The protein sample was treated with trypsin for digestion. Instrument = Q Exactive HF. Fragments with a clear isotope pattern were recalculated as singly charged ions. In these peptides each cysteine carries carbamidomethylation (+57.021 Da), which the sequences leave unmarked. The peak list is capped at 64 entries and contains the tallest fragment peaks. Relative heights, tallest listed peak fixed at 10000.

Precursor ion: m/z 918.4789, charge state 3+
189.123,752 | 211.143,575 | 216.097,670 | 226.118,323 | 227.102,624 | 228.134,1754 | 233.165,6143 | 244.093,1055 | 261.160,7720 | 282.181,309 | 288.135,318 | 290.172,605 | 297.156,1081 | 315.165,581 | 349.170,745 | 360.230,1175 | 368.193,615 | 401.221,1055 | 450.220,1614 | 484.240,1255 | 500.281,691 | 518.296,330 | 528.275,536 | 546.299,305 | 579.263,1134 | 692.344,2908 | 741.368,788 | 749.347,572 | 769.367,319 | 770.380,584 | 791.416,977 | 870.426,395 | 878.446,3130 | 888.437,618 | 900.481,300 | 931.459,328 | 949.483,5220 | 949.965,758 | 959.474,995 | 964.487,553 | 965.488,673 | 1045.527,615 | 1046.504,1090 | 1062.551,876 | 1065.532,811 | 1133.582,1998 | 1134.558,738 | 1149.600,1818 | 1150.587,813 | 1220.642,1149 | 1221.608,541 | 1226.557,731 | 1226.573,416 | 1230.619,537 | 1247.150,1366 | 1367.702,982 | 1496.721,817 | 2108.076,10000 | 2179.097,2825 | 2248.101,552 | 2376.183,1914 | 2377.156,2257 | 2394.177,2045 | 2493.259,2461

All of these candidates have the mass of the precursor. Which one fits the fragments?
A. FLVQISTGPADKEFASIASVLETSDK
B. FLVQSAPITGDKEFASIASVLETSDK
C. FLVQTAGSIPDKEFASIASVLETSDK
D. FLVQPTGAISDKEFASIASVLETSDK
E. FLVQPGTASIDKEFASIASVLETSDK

FLVQSAPITGDKEFASIASVLETSDK, labeled B. Counting the matched b and y ions gives 19 for A, 21 for B, 19 for C, 19 for D and 19 for E.

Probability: 99%
Fragment assignments:
mz,ion
211.143,int(PI)
216.097,int(QS)
228.134,int(VQ)
233.165,a2+
261.160,b2+
282.181,int(API)
297.156,int(VQS-H2O)
315.165,int(VQS)
349.170,y3+
360.230,b3+
450.220,y4+
484.240,int(PITGD)
579.263,y5+
692.344,y6+
791.416,y7+
870.426,y16++
878.446,y8+
931.459,y9-H2O+
949.483,y9+
1045.527,y10-NH3+
1062.551,y10+
1133.582,y22++
1149.600,y11+
1220.642,y12+
1247.150,y24++
1367.702,y13+
1496.721,y14+
2108.076,y20+
2179.097,y21+
2248.101,y22-H2O+
2376.183,y23-H2O+
2377.156,y23-NH3+
2394.177,y23+
2493.259,y24+